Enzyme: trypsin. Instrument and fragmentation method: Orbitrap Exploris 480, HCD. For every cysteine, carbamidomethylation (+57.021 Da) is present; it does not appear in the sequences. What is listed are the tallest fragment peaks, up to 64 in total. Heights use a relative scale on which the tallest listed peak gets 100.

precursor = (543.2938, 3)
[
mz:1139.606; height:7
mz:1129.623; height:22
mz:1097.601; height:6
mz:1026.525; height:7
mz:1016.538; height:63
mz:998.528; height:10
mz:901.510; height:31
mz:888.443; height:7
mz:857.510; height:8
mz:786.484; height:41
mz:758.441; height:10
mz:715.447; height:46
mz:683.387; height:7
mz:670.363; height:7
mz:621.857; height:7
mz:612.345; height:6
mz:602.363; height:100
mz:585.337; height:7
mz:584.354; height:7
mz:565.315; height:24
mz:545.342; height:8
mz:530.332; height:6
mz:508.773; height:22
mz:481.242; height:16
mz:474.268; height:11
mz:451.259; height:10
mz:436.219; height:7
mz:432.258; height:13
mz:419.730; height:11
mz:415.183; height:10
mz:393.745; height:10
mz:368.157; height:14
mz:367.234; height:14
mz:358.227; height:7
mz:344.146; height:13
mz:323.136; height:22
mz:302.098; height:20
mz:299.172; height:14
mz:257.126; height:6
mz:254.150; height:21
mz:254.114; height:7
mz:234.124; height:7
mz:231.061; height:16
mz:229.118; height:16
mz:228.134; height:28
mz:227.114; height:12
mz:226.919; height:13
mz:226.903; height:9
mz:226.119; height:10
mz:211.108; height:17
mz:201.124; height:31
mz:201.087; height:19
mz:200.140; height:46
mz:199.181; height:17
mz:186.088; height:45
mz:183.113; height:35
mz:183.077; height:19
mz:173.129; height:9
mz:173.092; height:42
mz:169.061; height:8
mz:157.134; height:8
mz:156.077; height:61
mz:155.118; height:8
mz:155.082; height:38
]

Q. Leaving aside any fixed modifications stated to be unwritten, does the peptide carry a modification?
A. Yes. To report: deamidation on N7.

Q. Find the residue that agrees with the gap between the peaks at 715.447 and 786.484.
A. The distance between the peaks is 71.037, which fits the residue mass of alanine (A), 71.037.

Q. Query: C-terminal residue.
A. Residue: lysine (K).

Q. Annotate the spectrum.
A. 173.092 = a2, 183.077 = b2-H2O, 186.088 = int. AN, 200.140 = int. NL-CO, 201.087 = b2, 201.124 = int. LN[Deamidated]-CO, 228.134 = int. NL, 229.118 = int. LN[Deamidated], 231.061 = int. N[Deamidated]D, 254.114 = b3-H2O, 257.126 = int. AAN, 299.172 = int. ANL, 302.098 = int. N[Deamidated]DA, 344.146 = int. LN[Deamidated]D, 358.227 = y6++, 368.157 = b4-H2O, 393.745 = y7++, 415.183 = int. LN[Deamidated]DA, 432.258 = y3, 451.259 = y8++, 481.242 = b5-H2O, 508.773 = y9++, 545.342 = y4, 565.315 = y10++, 584.354 = y5-H2O, 585.337 = y5-NH3, 602.363 = y5, 621.857 = y11++, 670.363 = y12-NH3++, 715.447 = y6, 786.484 = y7, 901.510 = y8, 998.528 = y9-H2O, 1016.538 = y9, 1129.623 = y10

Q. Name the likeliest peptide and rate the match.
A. EAANLLN[Deamidated]DALGIREK [99%]

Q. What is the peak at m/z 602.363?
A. The peak at m/z 602.363 is assigned to y5, which represents the last 5 residues (GIREK), charge 1+.

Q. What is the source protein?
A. Kinesin light chain (P46825), residues 280 to 294.

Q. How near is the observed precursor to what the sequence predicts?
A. The calculated m/z comes out at 543.2932, for an error of +1.1 ppm.

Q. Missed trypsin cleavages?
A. Total missed: 1 (after R13).